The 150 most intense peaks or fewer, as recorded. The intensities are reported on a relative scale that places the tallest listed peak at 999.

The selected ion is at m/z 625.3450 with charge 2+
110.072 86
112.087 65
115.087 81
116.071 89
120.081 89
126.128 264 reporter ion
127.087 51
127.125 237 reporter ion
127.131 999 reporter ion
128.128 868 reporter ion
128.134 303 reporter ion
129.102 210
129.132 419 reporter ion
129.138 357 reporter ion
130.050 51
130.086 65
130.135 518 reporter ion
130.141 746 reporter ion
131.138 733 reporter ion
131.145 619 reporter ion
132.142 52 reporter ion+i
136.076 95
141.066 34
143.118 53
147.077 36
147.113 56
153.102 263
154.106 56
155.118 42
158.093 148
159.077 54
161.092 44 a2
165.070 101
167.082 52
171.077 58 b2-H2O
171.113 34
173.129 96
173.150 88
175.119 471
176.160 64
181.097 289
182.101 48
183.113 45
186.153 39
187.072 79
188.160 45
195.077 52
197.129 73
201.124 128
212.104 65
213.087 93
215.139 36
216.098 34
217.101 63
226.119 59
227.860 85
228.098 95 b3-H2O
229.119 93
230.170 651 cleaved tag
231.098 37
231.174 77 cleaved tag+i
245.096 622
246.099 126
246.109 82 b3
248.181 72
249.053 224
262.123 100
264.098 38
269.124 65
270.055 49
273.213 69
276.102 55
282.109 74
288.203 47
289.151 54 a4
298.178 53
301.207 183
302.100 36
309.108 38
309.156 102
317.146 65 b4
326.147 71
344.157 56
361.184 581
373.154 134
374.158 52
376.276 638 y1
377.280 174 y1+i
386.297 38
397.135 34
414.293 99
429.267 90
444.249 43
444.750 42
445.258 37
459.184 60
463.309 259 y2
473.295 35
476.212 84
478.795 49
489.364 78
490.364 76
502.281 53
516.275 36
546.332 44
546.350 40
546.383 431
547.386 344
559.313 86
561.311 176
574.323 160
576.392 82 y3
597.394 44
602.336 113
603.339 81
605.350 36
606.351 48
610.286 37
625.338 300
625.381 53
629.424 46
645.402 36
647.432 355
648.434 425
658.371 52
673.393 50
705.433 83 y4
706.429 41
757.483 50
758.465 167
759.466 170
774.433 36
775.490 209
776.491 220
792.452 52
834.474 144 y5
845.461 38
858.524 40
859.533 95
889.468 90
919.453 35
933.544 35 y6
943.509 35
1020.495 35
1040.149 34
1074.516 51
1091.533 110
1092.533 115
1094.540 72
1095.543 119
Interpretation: TSGAVEEISK(tmt)
P(correct): 0.90
Elemental formula: C50[13C]4H93N12[15N]O20
Monoisotopic mass: 1248.6764 Da
Cleavages seen: 7 of 9
Precursor neutral mass: 1248.675 Da
Residues the ladder does not order: T1-G3

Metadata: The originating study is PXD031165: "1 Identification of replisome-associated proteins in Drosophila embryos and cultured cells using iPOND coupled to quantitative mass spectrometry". Species of origin: Drosophila melanogaster. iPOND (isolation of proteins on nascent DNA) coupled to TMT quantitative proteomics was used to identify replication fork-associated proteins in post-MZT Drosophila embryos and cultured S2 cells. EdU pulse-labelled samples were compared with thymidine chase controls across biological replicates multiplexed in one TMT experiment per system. The sample: extract: iPOND streptavidin pull-down of EdU-labelled nascent chromatin; multiplexed conditions: EdU pulse and thymidine chase replicates. Digested with trypsin. MS2 fragmentation method: HCD.